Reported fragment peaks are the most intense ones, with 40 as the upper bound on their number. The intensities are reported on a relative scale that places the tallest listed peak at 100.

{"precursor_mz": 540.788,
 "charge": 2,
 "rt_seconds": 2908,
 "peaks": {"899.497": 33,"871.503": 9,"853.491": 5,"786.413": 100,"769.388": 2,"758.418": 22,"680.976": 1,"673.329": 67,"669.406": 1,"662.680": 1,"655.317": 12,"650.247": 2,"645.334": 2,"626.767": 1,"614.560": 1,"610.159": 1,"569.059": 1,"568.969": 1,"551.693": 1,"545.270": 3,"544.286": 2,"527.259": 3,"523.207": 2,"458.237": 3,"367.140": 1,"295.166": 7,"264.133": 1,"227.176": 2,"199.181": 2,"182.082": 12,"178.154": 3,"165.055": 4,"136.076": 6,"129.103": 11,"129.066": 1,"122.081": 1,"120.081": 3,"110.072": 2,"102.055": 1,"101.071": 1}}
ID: RTEASQLLY (0.99)
Modified residues: none
Molecular formula: C47H77N13O16
Intensity explained: 86%
Bonds covered: 5 of 8
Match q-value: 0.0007
Protein's organism: Homo sapiens
Neutral mass: 1079.561 Da
Order taken from the database: R1-A4
Peaks accounted for:
101.071,immonium Q
102.055,immonium E
136.076,immonium Y
182.082,y1+
199.181,int(LL-CO)
227.176,int(LL)
264.133,b5-H2O++
295.166,y2+
458.237,b4+
527.259,b5-H2O+
545.270,b5+
645.334,a6+
655.317,b6-H2O+
673.329,b6+
758.418,a7+
769.388,b7-NH3+
786.413,b7+
871.503,a8+
899.497,b8+

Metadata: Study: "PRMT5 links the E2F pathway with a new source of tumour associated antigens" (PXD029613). Origin (species): Homo sapiens. Sample details: strain: HCT116; material: colon cancer cells. Peptides analyzed as is, no protease digest. Which instrument? Orbitrap Fusion Lumos.